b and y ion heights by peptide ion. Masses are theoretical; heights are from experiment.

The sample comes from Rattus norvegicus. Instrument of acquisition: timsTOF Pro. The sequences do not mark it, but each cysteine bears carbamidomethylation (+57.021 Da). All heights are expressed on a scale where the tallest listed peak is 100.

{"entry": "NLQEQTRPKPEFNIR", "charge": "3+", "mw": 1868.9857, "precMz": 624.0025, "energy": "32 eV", "ions": [[548.299, 91, "b(9)^2"], [549.314, 4, "y(4)"], [578.833, 18, "y(9)^2"], [629.357, 40, "y(10)^2"], [693.386, 28, "y(11)^2"], [757.907, 19, "y(12)^2"], [775.410, 11, "y(6)"], [821.937, 100, "y(13)^2"], [878.479, 30, "y(14)^2"], [1000.557, 16, "y(8)"]]}

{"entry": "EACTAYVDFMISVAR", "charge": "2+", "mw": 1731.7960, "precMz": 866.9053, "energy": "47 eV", "ions": [[201.087, 69, "b(2)"], [361.118, 80, "b(3)"], [432.257, 100, "y(4)"], [533.202, 67, "b(5)"], [545.341, 55, "y(5)"], [676.381, 47, "y(6)"], [696.266, 45, "b(6)"], [795.334, 24, "b(7)"], [823.449, 12, "y(7)"], [938.476, 68, "y(8)"], [1037.545, 79, "y(9)"], [1188.470, 52, "b(10)"], [1200.608, 73, "y(10)"], [1271.645, 81, "y(11)"], [1372.693, 61, "y(12)"]]}

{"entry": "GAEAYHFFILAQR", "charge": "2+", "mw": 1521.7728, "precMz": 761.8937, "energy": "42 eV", "ions": [[303.178, 92, "y(2)"], [329.146, 87, "b(4)"], [374.215, 100, "y(3)"], [487.299, 92, "y(4)"], [600.383, 44, "y(5)"], [629.268, 49, "b(6)"], [747.451, 68, "y(6)"], [776.336, 72, "b(7)"], [894.520, 58, "y(7)"], [1031.578, 39, "y(8)"], [1036.489, 56, "b(9)"], [1194.642, 40, "y(9)"]]}

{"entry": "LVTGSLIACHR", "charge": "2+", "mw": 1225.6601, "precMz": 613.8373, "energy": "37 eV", "ions": [[458.261, 65, "b(5)"], [543.246, 72, "y(4)"], [656.330, 81, "y(5)"], [769.414, 80, "y(6)"], [856.446, 54, "y(7)"], [913.467, 86, "y(8)"], [1014.515, 100, "y(9)"], [1113.583, 58, "y(10)"]]}